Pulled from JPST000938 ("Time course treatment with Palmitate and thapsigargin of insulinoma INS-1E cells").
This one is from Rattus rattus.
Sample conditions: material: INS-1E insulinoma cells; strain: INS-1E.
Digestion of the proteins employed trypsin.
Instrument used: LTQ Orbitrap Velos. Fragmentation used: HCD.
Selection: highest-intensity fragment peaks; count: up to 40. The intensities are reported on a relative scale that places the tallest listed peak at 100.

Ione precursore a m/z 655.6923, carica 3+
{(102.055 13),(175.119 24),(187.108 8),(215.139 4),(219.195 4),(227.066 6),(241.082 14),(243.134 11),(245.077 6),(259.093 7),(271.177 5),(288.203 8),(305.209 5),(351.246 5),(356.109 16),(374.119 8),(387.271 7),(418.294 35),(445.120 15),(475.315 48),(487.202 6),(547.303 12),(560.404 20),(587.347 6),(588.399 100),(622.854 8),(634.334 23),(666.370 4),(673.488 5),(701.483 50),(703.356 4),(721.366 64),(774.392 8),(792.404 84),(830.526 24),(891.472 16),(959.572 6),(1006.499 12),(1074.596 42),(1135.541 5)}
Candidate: (itraq8)-LGLIEEDVASSC(cam)VLR
Confidence: 0.99
Competing matches: none in contention
Mods: an iTRAQ 8-plex tag on the N-terminus and carbamidomethylation on C12; Calculated mass: 1964.0555 Da; Mass error: -0.2 ppm; Matched intensity: 93%; Cleavages seen: 14 of 14; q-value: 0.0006; From protein: Serine/arginine repetitive matrix 2 (Srrm2, A0A8I6A2Y2); Residues: 1135-1149; Precursor neutral mass: 1964.055 Da; Order taken from the database: none
Peak assignments:
imm(E) 102.055
y1 175.119
int. IE-CO 215.139
int. ED-H2O 227.066
int. EE-H2O 241.082
int. IE 243.134
int. ED 245.077
int. EE 259.093
y2-NH3 271.177
y2 288.203
cleaved tag 305.209
int. EED-H2O 356.109
int. EED 374.119
y3 387.271
b1 418.294
b2 475.315
int. IEED 487.202
y4 547.303
a3 560.404
b3 588.399
y5 634.334
a4 673.488
b4 701.483
y6-H2O 703.356
y6 721.366
y14²⁺ 774.392
y7 792.404
b5 830.526
y8 891.472
b6 959.572
y9 1006.499
b7 1074.596
y10 1135.541